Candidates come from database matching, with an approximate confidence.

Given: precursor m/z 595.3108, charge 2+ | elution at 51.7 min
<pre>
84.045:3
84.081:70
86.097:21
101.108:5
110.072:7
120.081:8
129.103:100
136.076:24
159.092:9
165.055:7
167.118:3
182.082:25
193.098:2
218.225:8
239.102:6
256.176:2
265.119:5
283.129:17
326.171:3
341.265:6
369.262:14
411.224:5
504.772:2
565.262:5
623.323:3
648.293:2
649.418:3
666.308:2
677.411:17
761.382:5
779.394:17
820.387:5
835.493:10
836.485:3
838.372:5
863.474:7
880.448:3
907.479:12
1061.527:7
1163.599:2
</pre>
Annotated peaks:
y1 182.082
y2 283.129
y3 411.224
y9 1061.527
b5 565.262
b6 666.308
b7 779.394
b8 907.479
b9^2 504.772
y2-H2O 265.119
b6-H2O 648.293
b7-H2O 761.382
a1 101.108
immonium K-NH3 84.081
immonium L/I 86.097
immonium F 120.081
immonium Y 136.076
Top candidate: KSFSDTLKTY [near certain, 99%]
Modified residues: none; Chemical formula: C54H84N12O18; Calculated mass: 1188.6027 Da; Precursor mass error: +3.7 ppm; Matched intensity: 50%; Cleavages seen: 6 of 9; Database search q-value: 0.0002; Protein match: Programmed cell death protein 10 (PDCD10, Q9BUL8); Location: 172-181; Observed mass: 1188.607 Da; Residues the ladder does not order: S2-D5

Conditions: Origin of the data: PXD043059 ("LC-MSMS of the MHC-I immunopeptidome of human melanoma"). This sample is of Homo sapiens origin. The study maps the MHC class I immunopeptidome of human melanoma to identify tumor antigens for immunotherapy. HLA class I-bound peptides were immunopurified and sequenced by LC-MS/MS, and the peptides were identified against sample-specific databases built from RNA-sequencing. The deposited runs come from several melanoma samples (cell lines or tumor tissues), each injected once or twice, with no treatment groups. Conditions of this sample: extract: MHC class I immunoprecipitated peptides. The analysis was done without digesting the sample with a protease. Acquired on orbitrap.